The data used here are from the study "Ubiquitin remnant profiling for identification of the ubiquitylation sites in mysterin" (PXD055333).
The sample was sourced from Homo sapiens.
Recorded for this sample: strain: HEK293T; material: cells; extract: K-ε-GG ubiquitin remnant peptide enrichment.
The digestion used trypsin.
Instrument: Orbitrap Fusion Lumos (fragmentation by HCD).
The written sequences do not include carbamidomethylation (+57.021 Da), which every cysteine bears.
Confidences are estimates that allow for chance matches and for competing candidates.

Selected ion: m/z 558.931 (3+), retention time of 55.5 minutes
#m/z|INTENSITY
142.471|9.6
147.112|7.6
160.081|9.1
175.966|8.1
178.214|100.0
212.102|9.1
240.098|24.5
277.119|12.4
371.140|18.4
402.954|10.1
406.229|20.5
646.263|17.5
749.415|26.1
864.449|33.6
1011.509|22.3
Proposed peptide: QQMFEFDTK(+114.04)TSAK
P(correct): 0.90
Formula: C72H111N19O25S | Calculated monoisotopic mass: 1673.7719 Da | Explained intensity: 56% | Bond coverage: 5 of 12 | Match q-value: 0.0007 | Taxon: Homo sapiens | Neutral mass: 1673.771 Da | Residues whose order the peaks leave open: Q1-E5, T8-K9, T10-A12
Fragment assignments:
147.112  y1
406.229  y4
749.415  y6
864.449  y7
1011.509  y8
240.098  b2-NH3
371.140  b3-NH3
646.263  b5-H2O
277.119  internal-FE